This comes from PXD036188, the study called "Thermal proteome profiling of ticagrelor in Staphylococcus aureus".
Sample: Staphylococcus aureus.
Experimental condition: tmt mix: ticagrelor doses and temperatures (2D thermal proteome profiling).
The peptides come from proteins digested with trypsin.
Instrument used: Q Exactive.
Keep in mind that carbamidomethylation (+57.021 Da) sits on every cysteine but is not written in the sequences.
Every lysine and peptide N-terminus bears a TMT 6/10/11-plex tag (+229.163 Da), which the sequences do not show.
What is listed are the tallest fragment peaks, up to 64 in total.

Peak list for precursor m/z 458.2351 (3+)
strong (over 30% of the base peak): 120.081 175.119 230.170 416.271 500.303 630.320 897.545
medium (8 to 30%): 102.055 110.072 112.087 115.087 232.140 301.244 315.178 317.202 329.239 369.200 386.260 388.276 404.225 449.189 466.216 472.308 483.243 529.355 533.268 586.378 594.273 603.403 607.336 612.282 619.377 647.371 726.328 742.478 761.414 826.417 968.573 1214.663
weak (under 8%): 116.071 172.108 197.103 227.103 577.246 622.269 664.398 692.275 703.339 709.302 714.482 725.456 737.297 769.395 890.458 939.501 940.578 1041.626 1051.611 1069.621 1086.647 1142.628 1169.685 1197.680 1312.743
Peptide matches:
1. VGNFNENHGR	firm, 99%
Chemical formula: C55[13C]4H90N19[15N]O18 | Theoretical neutral mass: 1371.6847 Da | Error: -0.9 ppm | Share of listed intensity explained: 53% | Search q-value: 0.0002 | Neutral mass: 1371.683 Da
Assigned peaks:
immonium E: 102.055
immonium H: 110.072
immonium R-NH3: 112.087
immonium F: 120.081
y1: 175.119
tag ion: 230.170
y2: 232.140
a1: 301.244
b1: 329.239
y3: 369.200
b2: 386.260
y4-NH3: 466.216
a3: 472.308
y4: 483.243
b3: 500.303
y5-H2O: 594.273
y5: 612.282
a4: 619.377
b4: 647.371
y6-NH3: 709.302
y6: 726.328
b5: 761.414
b6: 890.458